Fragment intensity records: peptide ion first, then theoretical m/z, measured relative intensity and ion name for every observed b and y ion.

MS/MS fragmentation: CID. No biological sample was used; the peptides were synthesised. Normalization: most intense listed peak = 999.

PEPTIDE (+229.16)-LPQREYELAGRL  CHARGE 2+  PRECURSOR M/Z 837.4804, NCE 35
343.254 : 170 [b(1)];
345.224 : 40 [y(3)];
416.262 : 110 [y(4)];
440.307 : 10 [b(2)];
529.346 : 210 [y(5)];
568.366 : 50 [b(3)];
573.311 : 50 [b(7)++];
617.831 : 20 [y(10)++];
629.853 : 70 [b(8)++];
658.388 : 80 [y(6)];
665.372 : 310 [b(9)++];
666.357 : 300 [y(11)++];
693.883 : 160 [b(10)++];
724.467 : 110 [b(4)];
771.933 : 999 [b(11)++];
821.452 : 210 [y(7)];
853.509 : 70 [b(5)];
950.494 : 100 [y(8)];
1016.573 : 50 [b(6)];
1145.615 : 320 [b(7)];
1258.699 : 60 [b(8)];
1329.736 : 30 [b(9)];
1331.707 : 40 [y(11)];
1386.758 : 50 [b(10)]

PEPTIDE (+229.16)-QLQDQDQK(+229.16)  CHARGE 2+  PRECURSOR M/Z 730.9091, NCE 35
358.229 : 220 [b(1)];
376.276 : 150 [y(1)];
471.313 : 170 [b(2)];
504.334 : 949 [y(2)];
599.371 : 170 [b(3)];
619.361 : 90 [y(3)];
714.398 : 869 [b(4)];
747.420 : 410 [y(4)];
842.457 : 90 [b(5)];
862.447 : 150 [y(5)];
957.484 : 999 [b(6)];
990.505 : 120 [y(6)];
1085.542 : 80 [b(7)];
1103.589 : 270 [y(7)]

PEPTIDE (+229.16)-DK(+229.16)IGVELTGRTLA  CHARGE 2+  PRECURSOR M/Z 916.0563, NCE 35
345.197 : 70 [b(1)];
460.288 : 20 [y(4)];
517.309 : 20 [y(5)];
550.839 : 40 [b(6)++];
607.381 : 20 [b(7)++];
618.357 : 50 [y(6)];
657.905 : 60 [b(8)++];
686.416 : 40 [b(9)++];
702.455 : 70 [b(2)];
731.441 : 140 [y(7)];
743.961 : 999 [y(12)++];
764.467 : 140 [b(10)++];
815.539 : 170 [b(3)];
860.484 : 50 [y(8)];
871.532 : 340 [b(12)++];
872.561 : 200 [b(4)];
959.552 : 20 [y(9)];
971.629 : 50 [b(5)];
1016.573 : 110 [y(10)];
1100.672 : 120 [b(6)];
1129.658 : 60 [y(11)];
1213.756 : 30 [b(7)];
1314.803 : 20 [b(8)];
1371.825 : 10 [b(9)];
1486.915 : 80 [y(12)]

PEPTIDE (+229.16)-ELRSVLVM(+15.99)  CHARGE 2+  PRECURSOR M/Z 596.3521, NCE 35
464.295 : 40 [b(6)++];
513.829 : 70 [b(7)++];
564.306 : 999 [y(5)];
927.582 : 10 [b(6)]